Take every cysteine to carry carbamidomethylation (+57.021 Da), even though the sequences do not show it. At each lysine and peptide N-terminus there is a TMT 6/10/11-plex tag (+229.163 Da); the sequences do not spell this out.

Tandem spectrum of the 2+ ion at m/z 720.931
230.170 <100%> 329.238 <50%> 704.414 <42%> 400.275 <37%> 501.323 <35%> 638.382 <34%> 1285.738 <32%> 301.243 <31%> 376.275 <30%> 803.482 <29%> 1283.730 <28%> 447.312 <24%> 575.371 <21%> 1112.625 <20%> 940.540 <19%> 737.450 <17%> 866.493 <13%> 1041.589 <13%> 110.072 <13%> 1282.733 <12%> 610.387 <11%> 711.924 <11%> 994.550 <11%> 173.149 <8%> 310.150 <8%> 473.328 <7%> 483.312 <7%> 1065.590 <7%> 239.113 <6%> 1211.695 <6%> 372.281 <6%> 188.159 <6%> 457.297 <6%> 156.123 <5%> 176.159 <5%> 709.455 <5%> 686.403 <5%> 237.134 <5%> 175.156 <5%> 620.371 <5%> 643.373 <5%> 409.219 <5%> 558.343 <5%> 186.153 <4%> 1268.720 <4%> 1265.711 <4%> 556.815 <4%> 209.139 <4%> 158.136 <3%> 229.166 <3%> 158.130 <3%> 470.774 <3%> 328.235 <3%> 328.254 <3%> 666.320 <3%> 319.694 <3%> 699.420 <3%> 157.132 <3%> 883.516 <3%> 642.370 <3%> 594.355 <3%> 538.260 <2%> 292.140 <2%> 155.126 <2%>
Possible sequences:
  VATHVEQAK - 0.99
Share of listed intensity explained: 79%
Bond coverage: 8 of 8
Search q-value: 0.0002
Precursor neutral mass: 1439.847 Da
Order taken from the database: none
Peak assignments: Imm-H (110.07) | internal HV-CO (209.14) | cleaved tag (230.17) | internal HV (237.13) | internal TH (239.11) | internal ATH-H2O (292.14) | a(1) (301.24) | internal ATH (310.15) | b(4)^2 (319.69) | b(1) (329.24) | a(2) (372.28) | y(1) (376.28) | b(2) (400.28) | internal ATHV (409.22) | y(2) (447.31) | y(6)^2 (470.77) | a(3) (473.33) | b(3)-H2O (483.31) | b(3) (501.32) | y(8)^2 (556.82) | y(3)-NH3 (558.34) | y(3) (575.37) | a(4) (610.39) | b(4)-H2O (620.37) | b(4) (638.38) | y(4)-H2O (686.40) | y(4) (704.41) | a(5) (709.46) | parent-H2O^2 (711.92) | b(5) (737.45) | y(5) (803.48) | b(6) (866.49) | y(6) (940.54) | b(7) (994.55) | y(7) (1041.59) | b(8) (1065.59) | y(8) (1112.63)

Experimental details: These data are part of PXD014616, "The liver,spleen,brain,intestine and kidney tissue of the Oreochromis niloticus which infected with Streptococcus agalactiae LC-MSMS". The sample was prepared from Oreochromis niloticus niloticus. Conditions of this sample: fraction: 10. Peptides were produced with trypsin as the protease. Instrument: Q Exactive, HCD.